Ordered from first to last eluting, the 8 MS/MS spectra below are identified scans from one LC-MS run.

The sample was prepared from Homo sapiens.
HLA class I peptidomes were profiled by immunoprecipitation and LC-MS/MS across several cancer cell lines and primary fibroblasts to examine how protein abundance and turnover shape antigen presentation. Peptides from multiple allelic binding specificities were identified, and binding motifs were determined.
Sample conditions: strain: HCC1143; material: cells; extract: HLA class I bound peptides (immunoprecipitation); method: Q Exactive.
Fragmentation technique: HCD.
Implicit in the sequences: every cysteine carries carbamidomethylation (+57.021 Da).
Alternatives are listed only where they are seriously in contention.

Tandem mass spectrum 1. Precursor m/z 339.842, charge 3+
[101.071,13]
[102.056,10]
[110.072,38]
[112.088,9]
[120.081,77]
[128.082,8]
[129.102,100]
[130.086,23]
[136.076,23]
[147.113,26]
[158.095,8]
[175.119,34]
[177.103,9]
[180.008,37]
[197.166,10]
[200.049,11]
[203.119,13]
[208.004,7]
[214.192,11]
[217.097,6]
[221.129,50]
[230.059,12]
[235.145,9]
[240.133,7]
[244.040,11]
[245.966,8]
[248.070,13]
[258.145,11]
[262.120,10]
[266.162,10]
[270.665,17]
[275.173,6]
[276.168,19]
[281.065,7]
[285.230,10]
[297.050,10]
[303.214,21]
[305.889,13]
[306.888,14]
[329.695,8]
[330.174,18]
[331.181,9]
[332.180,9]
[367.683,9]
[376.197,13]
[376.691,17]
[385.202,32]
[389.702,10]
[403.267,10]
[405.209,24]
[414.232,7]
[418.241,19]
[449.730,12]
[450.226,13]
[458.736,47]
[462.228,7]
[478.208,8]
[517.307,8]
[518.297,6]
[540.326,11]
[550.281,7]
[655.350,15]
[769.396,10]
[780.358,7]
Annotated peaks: 147.113 y1 +K, 275.173 y2 +Q, 403.267 y3 +K, 540.326 y4 +H, 270.665 y4(2+), 655.350 y5 +D, 769.396 y6 +N, 385.202 y6(2+), 458.736 y7(2+) +F, 129.102 y1-18, 130.086 y1-17, 258.145 y2-17, 376.197 y6-18(2+), 376.691 y6-17(2+), 449.730 y7-18(2+), 450.226 y7-17(2+), 221.129 a2, 262.120 internal FN, 266.162 internal HK, 101.071 imm. Q, 110.072 imm. H, 120.081 imm. F
ID: TFNDHKQK, secure

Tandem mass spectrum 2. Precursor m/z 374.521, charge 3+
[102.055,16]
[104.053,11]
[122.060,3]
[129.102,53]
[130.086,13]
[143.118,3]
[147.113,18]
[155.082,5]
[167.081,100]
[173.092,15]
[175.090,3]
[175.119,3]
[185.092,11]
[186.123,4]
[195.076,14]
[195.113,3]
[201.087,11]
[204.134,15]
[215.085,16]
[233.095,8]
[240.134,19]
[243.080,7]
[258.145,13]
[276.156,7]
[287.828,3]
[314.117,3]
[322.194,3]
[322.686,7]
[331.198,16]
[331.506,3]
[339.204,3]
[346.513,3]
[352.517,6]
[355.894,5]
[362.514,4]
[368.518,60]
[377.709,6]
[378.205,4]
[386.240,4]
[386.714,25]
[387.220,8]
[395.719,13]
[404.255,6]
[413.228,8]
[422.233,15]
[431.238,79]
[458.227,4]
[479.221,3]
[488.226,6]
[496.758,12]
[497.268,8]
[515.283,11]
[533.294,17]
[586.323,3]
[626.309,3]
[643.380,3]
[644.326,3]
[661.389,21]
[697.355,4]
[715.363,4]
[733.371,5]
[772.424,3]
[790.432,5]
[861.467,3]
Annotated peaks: 147.113 y1 +K, 276.156 y2 +E, 404.255 y3 +K, 533.294 y4 +E, 661.389 y5 +K, 331.198 y5(2+), 790.432 y6 +E, 395.719 y6(2+), 861.467 y7 +A, 431.238 y7(2+), 287.828 y7(3+), 496.758 y8(2+) +M, 331.506 y8(3+), 488.226 b8(2+), 129.102 y1-18, 130.086 y1-17, 258.145 y2-18, 386.240 y3-18, 387.220 y3-17, 515.283 y4-18, 643.380 y5-18, 322.194 y5-18(2+), 322.686 y5-17(2+), 772.424 y6-18, 386.714 y6-18(2+), 422.233 y7-18(2+), 243.080 b2-18, 314.117 b3-18, 479.221 b8-18(2+), 102.055 a1, 233.095 a2, 368.518 precursor-18(3+), 173.092 internal AE-28, 201.087 internal AE, 458.227 internal AEKE, 104.053 imm. M
ID: EMAEKEKEK, secure

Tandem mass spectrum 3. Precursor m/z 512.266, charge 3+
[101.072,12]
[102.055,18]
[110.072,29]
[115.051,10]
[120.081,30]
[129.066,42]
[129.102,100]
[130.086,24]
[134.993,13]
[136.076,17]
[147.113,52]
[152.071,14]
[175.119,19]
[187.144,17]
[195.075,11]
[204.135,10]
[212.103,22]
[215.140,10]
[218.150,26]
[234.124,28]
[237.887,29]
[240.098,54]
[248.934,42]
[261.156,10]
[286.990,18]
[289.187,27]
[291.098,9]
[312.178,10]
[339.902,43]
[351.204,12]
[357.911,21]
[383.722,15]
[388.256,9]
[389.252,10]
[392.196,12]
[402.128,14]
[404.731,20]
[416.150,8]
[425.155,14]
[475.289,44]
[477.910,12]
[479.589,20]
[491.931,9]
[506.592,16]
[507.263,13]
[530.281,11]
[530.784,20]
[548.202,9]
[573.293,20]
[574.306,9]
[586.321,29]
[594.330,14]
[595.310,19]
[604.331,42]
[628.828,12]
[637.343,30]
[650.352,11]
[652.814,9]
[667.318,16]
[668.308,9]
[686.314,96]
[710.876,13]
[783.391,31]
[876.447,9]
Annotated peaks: 147.113 y1 +K, 261.156 y2 +N, 389.252 y3 +K, 573.293 y9(2+), 637.343 y10(2+) +K, 710.876 y11(2+) +F, 129.102 y1-18, 130.086 y1-17, 234.124 a2, 506.592 precursor-17(3+), 101.072 imm. Q, 102.055 imm. E, 120.081 imm. F
ID: NFKLEQEQEKNK, secure

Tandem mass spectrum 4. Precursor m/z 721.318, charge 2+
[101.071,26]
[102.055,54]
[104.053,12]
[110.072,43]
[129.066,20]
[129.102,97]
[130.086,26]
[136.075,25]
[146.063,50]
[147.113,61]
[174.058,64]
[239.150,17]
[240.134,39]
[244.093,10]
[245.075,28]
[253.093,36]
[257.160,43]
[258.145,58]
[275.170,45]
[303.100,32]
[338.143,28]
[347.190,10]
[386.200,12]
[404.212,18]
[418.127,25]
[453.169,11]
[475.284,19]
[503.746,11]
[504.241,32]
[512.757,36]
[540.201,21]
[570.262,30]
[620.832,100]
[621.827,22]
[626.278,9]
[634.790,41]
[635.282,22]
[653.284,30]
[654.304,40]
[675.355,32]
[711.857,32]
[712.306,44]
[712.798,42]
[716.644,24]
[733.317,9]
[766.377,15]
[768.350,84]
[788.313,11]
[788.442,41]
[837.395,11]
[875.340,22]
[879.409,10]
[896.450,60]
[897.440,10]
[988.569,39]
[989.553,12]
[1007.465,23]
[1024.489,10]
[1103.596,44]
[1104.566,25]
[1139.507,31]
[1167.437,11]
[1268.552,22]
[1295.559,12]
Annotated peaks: 147.113 y1 +K, 275.170 y2 +Q, 404.212 y3 +E, 654.304 y5 +SY, 768.350 y6 +N, 896.450 y7 +K, 1024.489 y8 +Q, 512.757 y8(2+), 570.262 y9(2+) +D, 1268.552 y10 +E, 634.790 y10(2+), 174.058 b1 +(ac)-M, 303.100 b2 +E, 418.127 b3 +D, 788.313 b6 +QKN, 875.340 b7 +S, 129.102 y1-18, 130.086 y1-17, 257.160 y2-18, 258.145 y2-17, 386.200 y3-18, 879.409 y7-17, 1007.465 y8-17, 503.746 y8-18(2+), 504.241 y8-17(2+), 626.278 y10-17(2+), 146.063 a1, 712.306 precursor-18(2+), 712.798 precursor-17(2+), 244.093 internal DQ, 245.075 internal ED, 101.071 imm. Q, 102.055 imm. E, 104.053 imm. M, 136.075 imm. Y
ID: (ac)-MEDQKNSYEQK, secure

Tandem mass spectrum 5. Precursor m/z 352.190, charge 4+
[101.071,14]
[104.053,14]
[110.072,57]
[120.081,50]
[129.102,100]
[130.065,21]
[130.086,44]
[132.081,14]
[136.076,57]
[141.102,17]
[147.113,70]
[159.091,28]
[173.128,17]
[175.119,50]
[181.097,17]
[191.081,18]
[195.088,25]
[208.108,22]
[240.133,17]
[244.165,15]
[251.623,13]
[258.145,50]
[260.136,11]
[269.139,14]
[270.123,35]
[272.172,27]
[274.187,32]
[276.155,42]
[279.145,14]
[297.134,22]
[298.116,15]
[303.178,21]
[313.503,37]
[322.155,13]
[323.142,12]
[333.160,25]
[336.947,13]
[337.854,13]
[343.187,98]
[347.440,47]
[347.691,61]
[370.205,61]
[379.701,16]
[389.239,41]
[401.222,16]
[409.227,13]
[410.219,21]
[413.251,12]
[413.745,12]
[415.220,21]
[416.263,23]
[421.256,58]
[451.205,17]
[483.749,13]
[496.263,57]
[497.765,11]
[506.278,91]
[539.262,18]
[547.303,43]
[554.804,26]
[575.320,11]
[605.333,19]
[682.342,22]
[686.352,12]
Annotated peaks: 175.119 y1 +R, 274.187 y2 +V, 421.256 y3 +F, 379.701 y6(2+) +EAH, 506.278 y8(2+) +PR, 337.854 y8(3+), 554.804 y9(2+) +P, 370.205 y9(3+), 497.765 y8-17(2+), 110.072 imm. H, 120.081 imm. F
ID: Q(deam)PAPPREAHFVR, probable; else QPAPPREAHFVR with an M+1 precursor, outside chance
The 1 Da shift has two readings: isotope or deamidation.

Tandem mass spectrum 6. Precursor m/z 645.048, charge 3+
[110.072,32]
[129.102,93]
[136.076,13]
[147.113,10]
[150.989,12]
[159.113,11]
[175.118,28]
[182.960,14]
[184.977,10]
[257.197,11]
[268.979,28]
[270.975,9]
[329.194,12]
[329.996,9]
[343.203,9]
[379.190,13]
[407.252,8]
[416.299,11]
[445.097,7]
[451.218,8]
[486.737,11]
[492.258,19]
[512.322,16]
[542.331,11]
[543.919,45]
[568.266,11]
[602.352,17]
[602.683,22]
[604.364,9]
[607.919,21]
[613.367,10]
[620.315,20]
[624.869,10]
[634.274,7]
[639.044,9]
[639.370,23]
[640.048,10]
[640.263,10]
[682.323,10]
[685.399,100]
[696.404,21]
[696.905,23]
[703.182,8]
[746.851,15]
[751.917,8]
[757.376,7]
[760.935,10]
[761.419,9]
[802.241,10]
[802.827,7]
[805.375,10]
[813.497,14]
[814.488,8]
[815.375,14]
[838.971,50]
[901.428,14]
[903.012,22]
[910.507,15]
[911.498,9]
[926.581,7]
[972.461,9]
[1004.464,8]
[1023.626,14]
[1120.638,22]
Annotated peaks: 175.118 y1 +R, 416.299 y3 +IK, 685.399 y6 +PGD, 343.203 y6(2+), 813.497 y7 +K, 407.252 y7(2+), 926.581 y8 +I, 1023.626 y9 +P, 512.322 y9(2+), 604.364 y11(2+) +PS, 696.404 y13(2+) +PS, 760.935 y14(2+) +E, 838.971 y16(2+) +GV, 903.012 y17(2+) +K, 602.352 y17(3+), 257.197 b2 +KK, 129.102 b2(2+), 542.331 b5 +GVE, 910.507 b9, 1120.638 b11 +PI, 624.869 b12(2+) +K, 751.917 y14-18(2+), 639.044 precursor-18(3+), 602.683 y17(3+)+i, 696.905 y13(2+)+i
ID: KKGVEPSPSPIKPGDIKR, secure

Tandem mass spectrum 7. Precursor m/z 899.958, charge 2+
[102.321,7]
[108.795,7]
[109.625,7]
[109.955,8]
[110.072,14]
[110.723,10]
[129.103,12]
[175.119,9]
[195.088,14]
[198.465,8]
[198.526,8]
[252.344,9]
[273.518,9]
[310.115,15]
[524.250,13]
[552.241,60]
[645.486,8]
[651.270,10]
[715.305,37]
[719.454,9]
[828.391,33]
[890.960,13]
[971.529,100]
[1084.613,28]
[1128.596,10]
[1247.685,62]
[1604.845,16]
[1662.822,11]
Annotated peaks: 175.119 y1 +R, 971.529 y9, 1084.613 y10 +I, 1247.685 y11 +Y, 1604.845 y14 +DEI, 195.088 b2 +HG, 310.115 b3 +D, 552.241 b5 +EI, 715.305 b6 +Y, 828.391 b7 +I, 524.250 a5, 890.960 precursor-18(2+), 110.072 imm. H
ID: HGDEIYIAPSGVQKER, probable

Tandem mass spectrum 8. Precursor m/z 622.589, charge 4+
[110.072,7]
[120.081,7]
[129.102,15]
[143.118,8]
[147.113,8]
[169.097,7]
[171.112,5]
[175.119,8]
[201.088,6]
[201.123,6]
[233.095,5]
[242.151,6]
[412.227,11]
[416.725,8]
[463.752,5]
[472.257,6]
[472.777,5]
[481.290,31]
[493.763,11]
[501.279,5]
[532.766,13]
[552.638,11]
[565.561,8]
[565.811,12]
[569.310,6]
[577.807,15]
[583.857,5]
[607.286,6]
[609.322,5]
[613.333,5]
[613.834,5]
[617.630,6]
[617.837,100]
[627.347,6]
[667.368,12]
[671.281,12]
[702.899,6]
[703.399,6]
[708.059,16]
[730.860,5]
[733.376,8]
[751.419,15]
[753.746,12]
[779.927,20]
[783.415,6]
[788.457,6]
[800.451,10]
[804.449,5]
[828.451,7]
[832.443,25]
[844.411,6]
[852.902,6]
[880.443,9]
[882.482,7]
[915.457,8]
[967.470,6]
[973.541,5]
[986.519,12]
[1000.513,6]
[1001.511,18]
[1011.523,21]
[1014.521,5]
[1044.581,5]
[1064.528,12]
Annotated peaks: 175.119 y1 +R, 569.310 y12(2+), 617.837 y13(2+) +P, 412.227 y13(3+), 667.368 y14(2+) +V, 751.419 y16(2+) +PA, 501.279 y16(3+), 779.927 y17(2+) +G, 828.451 y18(2+) +P, 552.638 y18(3+), 708.059 y23(3+), 753.746 y24(3+) +H, 565.561 y24(4+), 832.443 b8, 416.725 b8(2+), 986.519 b10 +PG, 493.763 b10(2+), 577.807 b12(2+) +PA, 627.347 b13(2+) +V, 609.322 y13-17(2+), 201.123 a2, 804.449 a8, 143.118 internal AV-28, 169.097 internal PA, 171.112 internal AV, 110.072 imm. H, 565.811 y24(4+)+i
ID: DLHARPAAPGPAVPSSGRAPAPAAPR, probable